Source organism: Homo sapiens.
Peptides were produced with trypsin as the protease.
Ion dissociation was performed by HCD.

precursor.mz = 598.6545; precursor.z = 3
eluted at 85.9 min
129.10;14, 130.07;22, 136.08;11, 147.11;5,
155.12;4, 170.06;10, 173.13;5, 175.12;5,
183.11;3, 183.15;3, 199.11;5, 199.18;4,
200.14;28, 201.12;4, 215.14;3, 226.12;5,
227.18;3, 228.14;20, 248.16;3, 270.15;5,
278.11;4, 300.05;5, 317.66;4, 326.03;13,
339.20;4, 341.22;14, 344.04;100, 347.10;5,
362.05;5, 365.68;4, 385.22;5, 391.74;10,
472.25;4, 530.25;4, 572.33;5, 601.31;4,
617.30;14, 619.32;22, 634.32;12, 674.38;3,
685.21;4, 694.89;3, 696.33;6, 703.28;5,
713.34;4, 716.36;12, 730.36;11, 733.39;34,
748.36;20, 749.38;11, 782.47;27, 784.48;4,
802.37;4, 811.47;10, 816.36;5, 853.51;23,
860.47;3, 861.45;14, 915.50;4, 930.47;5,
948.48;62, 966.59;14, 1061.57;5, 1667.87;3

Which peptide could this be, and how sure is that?
DKLYNVISLEFSHTK 99%

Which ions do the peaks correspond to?
y1-H2O (129.10), immonium Y (136.08), y1 (147.11), b2-H2O (226.12), y2 (248.16), b5++ (317.66), b3-H2O (339.20), y6-H2O++ (365.68), y3 (385.22), y4 (472.25), y5-H2O (601.31), b5-NH3 (617.30), y5 (619.32), b5 (634.32), b6-NH3 (716.36), y6-H2O (730.36), b6 (733.39), y6 (748.36), y7 (861.45), b8-H2O (915.50), y8-H2O (930.47), y8 (948.48), y9 (1061.57)
Apparently also in the isolation window: NLIAPIFLHR (2+), giving y1 (175.12), b2 (228.14), b3 (341.22), y4 (572.33), y6 (782.47), y8 (966.59)